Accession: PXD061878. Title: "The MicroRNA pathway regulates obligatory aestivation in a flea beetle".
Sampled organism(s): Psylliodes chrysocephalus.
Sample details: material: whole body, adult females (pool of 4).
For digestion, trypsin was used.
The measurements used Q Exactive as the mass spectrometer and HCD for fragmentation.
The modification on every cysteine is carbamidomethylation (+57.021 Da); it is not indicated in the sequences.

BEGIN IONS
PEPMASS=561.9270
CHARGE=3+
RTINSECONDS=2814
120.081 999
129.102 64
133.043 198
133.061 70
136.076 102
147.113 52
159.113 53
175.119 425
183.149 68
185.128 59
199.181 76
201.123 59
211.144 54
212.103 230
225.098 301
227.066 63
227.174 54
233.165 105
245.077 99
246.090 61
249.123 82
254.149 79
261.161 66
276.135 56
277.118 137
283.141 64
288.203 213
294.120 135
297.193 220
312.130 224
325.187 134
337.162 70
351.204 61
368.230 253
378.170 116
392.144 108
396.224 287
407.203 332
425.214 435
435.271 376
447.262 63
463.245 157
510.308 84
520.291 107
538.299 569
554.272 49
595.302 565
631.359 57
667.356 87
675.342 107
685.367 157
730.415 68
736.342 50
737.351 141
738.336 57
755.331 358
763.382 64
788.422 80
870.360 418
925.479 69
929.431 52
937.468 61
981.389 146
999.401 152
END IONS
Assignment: SHSIIFEDCCFLR - 99%
Mods: only the fixed ones | Elemental formula: C73H110N20O22S2 | Calculated mass: 1682.7545 Da | Mass error: +2.8 ppm | Explained intensity: 70% | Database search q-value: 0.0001 | Measured neutral mass: 1682.759 Da
Assignments: 120.081 -> F immonium, 133.043 -> C(cam) immonium, 175.119 -> y1, 199.181 -> int II-CO, 201.123 -> int SI, 225.098 -> b2, 227.066 -> int ED-H2O, 227.174 -> int II, 233.165 -> int IF-CO, 245.077 -> int ED, 249.123 -> int FE-CO, 261.161 -> int IF, 277.118 -> int FE, 288.203 -> y2, 294.120 -> b3-H2O, 312.130 -> b3, 378.170 -> y5 2+, 392.144 -> int FED, 407.203 -> b4-H2O, 425.214 -> b4, 435.271 -> y3, 520.291 -> b5-H2O, 538.299 -> b5, 595.302 -> y4, 667.356 -> b6-H2O, 685.367 -> b6, 755.331 -> y5, 870.360 -> y6, 929.431 -> b8, 981.389 -> y7-H2O, 999.401 -> y7